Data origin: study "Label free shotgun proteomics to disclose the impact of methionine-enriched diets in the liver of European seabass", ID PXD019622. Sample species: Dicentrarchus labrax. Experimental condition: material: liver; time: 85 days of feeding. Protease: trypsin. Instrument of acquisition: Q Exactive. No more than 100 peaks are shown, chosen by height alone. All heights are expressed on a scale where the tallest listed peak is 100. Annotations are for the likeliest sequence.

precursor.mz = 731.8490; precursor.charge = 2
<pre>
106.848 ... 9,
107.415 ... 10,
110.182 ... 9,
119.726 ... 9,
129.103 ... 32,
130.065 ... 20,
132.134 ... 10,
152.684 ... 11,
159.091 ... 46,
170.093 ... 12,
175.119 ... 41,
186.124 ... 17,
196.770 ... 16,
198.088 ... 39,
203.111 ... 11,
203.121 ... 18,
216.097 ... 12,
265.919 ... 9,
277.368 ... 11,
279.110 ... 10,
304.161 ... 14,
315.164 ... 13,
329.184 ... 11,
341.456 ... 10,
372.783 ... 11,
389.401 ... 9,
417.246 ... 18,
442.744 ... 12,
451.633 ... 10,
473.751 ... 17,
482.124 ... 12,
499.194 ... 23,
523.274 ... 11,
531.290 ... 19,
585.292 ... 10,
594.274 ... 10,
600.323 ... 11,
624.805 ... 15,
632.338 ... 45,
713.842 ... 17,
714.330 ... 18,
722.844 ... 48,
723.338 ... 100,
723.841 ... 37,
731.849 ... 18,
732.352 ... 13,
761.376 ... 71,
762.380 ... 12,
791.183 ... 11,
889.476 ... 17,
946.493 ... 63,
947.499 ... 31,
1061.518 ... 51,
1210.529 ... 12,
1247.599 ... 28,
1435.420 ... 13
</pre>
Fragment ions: precursor-NH3++ = 723.338, y(6) = 761.376, y(8) = 946.493, y(9) = 1061.518, precursor-H2O++ = 722.844, W immonium = 159.091, y(5) = 632.338, y(1) = 175.119, b(2)-H2O = 198.088, precursor-NH3++ isotope = 723.841, y(8) isotope = 947.499, y(10) = 1247.599, b(4)-H2O = 499.194, y(4) = 531.290, precursor++ = 731.849, y(3) = 417.246, y(8)++ = 473.751, internal GK = 186.124, y(7) = 889.476, y(2) = 304.161, precursor++ isotope = 732.352, internal GKE = 315.164, y(6) isotope = 762.380, b(2) = 216.097, internal TNI = 329.184
Putative peptide: QSWDGKETNIER, 0.99
Modified residues: none; Elemental formula: C61H95N19O23; Calculated mass: 1461.6848 Da; Explained intensity: 68%; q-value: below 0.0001; Protein: Cellular retinoic acid-binding protein 1 (A0A8C4HPY6); Taxon: Dicentrarchus labrax